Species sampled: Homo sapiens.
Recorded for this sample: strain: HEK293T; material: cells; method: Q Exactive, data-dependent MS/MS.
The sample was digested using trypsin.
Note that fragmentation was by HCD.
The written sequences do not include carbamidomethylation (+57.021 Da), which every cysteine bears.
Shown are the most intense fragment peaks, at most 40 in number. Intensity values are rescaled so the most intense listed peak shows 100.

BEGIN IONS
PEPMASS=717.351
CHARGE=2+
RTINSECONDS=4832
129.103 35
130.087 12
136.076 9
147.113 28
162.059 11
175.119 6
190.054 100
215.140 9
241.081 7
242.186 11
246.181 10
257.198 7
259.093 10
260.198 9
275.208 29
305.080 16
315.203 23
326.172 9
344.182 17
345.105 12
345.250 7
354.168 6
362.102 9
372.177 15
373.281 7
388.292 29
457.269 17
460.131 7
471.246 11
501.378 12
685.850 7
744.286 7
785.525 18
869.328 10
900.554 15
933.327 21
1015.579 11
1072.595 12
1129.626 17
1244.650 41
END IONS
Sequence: (ac)-M(ox)DGGDDGNLIIKK (prob. 99%)
Mods: acetylation on the N-terminus and oxidation on M1
Calculated mass: 1432.6868 Da
Share of listed intensity explained: 71%
Residues the ladder does not order: G7-L9
Annotation:
190.054	b1
1244.650	y12
129.103	y1-H2O
275.208	y2
388.292	y3
147.113	y1
933.327	b9
785.525	y7
1129.626	y11
305.080	b2
900.554	y8
345.105	int DGGD
130.087	y1-NH3
1072.595	y10
501.378	y4
242.186	int IK
162.059	a1
1015.579	y9
869.328	b9-CH4SO
362.102	b3
241.081	b2-CH4SO
257.198	y2-H2O